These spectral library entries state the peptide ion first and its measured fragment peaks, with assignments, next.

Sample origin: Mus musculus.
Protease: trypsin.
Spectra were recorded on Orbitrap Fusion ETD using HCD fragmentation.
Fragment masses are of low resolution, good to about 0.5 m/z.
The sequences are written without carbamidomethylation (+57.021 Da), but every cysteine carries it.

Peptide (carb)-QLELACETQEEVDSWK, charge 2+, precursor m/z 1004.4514
129.05	49 = y_1-H2O
136.04	39
159.11	42 = imm. W
172.10	64 = b_1
199.16	41
200.17	30
227.19	32
246.12	30
274.06	32
283.25	29
285.15	51 = b_2
402.18	38
414.20	100 = b_3
527.25	65 = b_4
535.31	32 = y_4
596.40	36
598.34	35 = b_5
703.67	30
753.24	38
817.56	29
904.07	35
914.55	43
915.62	37
969.54	38
986.57	39
991.44	31
995.27	28 = precursor-H2O++
1019.05	80
1053.68	75
1054.62	39
1068.21	34
1074.61	51
1121.59	41 = y_9
1241.20	45
1250.47	34 = y_10
1405.69	61
1406.66	62
1407.74	35
1410.62	43 = y_11
1481.57	39 = y_12
Est. probability: 90%